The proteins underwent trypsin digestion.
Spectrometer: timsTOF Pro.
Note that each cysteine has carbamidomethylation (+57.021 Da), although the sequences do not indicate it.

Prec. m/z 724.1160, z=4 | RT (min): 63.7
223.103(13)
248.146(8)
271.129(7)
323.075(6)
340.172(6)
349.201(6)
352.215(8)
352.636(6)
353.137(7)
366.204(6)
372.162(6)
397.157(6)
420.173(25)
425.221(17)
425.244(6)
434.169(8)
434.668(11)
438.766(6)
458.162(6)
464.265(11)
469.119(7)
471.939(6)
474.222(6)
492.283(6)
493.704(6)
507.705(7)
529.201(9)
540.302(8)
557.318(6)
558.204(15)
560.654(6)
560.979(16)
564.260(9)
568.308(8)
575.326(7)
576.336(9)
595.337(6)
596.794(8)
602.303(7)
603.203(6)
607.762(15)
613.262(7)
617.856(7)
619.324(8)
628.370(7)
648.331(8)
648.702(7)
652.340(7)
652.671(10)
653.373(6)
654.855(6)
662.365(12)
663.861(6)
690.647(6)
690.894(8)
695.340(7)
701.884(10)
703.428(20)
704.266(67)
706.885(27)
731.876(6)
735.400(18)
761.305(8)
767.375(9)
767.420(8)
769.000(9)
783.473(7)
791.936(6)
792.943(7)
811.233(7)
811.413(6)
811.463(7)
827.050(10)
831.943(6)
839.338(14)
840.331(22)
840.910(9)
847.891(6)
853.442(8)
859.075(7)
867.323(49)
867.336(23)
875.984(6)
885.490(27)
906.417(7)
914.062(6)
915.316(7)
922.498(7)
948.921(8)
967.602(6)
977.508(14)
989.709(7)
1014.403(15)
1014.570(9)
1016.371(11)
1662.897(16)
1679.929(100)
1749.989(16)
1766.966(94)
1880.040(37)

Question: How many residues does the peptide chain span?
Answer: Residue count: 24.

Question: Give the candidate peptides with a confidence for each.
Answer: VHCCFYFISPLGHGLKPLDVQFMK
P(correct): 99%
Runners-up: n/a

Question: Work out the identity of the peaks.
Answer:
ion	m/z
y15	1679.93
y16	1766.97
b5	704.27
b6	867.32
y17	1880.04
y12^2+	706.89
y13^2+	735.40
y3	425.22
y15-NH3	1662.90
b7	1014.40
b9^2+	607.76
y8	977.51
a6	839.34
y6	767.38
b6^2+	434.17
y5	652.34
int. PLGHGL	575.33
b7^2+	507.71
y15-NH3^2+	831.94
b5^2+	352.64
y14^2+	791.94
y15^3+	560.65